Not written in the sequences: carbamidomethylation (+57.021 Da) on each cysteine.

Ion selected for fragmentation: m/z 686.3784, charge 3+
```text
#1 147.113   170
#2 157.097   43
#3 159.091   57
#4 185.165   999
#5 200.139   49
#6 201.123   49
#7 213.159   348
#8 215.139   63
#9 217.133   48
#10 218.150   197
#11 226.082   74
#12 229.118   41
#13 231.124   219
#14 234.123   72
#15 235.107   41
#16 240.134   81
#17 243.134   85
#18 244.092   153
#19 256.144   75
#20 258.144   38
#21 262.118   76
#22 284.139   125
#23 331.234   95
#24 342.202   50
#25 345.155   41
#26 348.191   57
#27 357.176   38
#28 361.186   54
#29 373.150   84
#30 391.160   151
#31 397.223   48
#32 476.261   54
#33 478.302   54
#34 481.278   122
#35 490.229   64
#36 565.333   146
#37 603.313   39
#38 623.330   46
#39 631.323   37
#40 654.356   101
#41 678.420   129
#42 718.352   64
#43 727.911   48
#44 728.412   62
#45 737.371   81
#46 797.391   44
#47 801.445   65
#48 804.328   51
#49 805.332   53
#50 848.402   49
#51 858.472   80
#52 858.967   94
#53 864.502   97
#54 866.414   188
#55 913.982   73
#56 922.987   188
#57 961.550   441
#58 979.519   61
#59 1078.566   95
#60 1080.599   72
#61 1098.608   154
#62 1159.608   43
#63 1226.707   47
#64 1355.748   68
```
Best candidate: VIENFVEKHPWISFLAK
Est. probability: 0.99
Formula: C100H149N23O24 | Precursor mass error: -0.6 ppm | Explained intensity: 82% | Bonds covered: 15 of 16 | Protein: phosphoserine transaminase (Cthe_0295, A3DC54) | Protein positions: 279-295 | Neutral mass: 2056.113 Da
Peak annotations:
mz,ion
147.113,y1
159.091,immonium W
185.165,a2
200.139,y2-H2O
201.123,y2-NH3
213.159,b2
215.139,internal-IE-CO
218.150,y2
226.082,internal-EN-H2O
229.118,internal-VE
234.123,internal-NF-CO
235.107,internal-SF
240.134,internal-EK-H2O
243.134,internal-IE
244.092,internal-EN
256.144,internal-PW-CO
258.144,internal-EK
262.118,internal-NF
284.139,internal-PW
331.234,y3
342.202,b3
348.191,internal-ISF
357.176,internal-IEN
361.186,internal-NFV
373.150,internal-ENF-H2O
391.160,internal-ENF
397.223,internal-PWI
478.302,y4
481.278,y8(2+)
490.229,internal-ENFV
565.333,y5
603.313,b5
631.323,internal-PWISF
678.420,y6
727.911,y12(2+)
728.412,y12(2+) 13C
801.445,y13(2+)
858.472,y14(2+)
858.967,y14(2+) 13C
864.502,y7
913.982,y15-H2O(2+)
922.987,y15(2+)
961.550,y8
1078.566,b9-H2O
1080.599,y9-H2O
1098.608,y9
1226.707,y10
1355.748,y11

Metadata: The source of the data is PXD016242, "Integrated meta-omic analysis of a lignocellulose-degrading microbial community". Sample details: organism: SEM1b microbial consortium (Ruminiclostridium thermocellum, Coprothermobacter proteolyticus, Methanothermobacter thermautotrophicus and others); material: cells from culture; medium: spruce cellulose medium; time: 13 h. Digestion enzyme: trypsin. Spectra from Q Exactive, fragmentation method HCD.